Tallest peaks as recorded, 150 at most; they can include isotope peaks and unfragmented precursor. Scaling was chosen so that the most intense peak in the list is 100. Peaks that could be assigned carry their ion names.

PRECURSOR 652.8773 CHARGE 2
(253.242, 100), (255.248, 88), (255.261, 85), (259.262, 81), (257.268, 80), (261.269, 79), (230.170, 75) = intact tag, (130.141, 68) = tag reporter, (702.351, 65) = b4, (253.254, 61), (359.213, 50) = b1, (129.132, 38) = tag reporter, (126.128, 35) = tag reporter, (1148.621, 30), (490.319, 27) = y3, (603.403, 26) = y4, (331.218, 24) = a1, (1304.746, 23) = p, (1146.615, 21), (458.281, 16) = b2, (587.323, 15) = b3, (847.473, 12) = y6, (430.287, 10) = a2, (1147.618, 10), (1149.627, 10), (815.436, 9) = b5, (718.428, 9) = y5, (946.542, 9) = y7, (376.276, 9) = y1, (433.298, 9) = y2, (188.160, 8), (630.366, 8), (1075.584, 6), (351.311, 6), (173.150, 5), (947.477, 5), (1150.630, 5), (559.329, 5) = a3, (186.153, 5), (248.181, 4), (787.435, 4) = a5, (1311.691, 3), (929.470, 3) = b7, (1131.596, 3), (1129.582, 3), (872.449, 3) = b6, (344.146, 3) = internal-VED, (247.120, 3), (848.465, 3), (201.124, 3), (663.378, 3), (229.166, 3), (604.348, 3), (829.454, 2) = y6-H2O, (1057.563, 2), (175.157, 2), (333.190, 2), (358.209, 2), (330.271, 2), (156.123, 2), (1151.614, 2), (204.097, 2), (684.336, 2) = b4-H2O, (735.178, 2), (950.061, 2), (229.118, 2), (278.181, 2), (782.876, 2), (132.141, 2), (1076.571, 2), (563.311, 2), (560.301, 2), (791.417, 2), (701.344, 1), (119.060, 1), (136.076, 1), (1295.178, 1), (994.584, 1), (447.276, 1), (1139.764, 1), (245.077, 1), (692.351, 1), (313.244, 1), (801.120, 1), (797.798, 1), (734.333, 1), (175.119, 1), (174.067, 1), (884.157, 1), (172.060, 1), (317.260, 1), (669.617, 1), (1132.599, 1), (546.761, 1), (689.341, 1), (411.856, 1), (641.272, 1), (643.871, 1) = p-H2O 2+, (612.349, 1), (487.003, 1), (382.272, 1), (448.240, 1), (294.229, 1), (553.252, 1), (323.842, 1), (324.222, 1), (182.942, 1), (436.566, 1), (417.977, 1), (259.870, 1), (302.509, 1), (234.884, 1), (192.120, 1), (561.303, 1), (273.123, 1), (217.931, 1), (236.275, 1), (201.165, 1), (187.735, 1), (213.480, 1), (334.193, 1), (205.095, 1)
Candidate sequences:
  (tmt)-EVEDLGGK(tmt), high, 99%
Molecular formula: C51[13C]8H99N11[15N]2O19 | Theoretical neutral mass: 1303.7389 Da | Mass error: +0.9 ppm | Share of listed intensity explained: 41% | Backbone bonds with an ion: 7 of 7 | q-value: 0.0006

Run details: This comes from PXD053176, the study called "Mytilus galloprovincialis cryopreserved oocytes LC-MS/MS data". Derived from Mytilus galloprovincialis. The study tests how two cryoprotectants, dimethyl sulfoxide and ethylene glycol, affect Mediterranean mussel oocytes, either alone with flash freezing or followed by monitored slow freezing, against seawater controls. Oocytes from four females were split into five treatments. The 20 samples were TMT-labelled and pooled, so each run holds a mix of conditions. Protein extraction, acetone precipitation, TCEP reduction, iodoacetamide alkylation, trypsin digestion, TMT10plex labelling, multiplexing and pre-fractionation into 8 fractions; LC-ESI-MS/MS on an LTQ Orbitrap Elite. Experimental condition: material: oocytes; multiplexed conditions: seawater control, DMSO 1.5 M, ethylene glycol 1.5 M, each cryoprotectant with flash freezing or monitored slow freezing; fraction: 2. Protein digestion was performed with trypsin. For these measurements the instrument was LTQ Orbitrap Elite.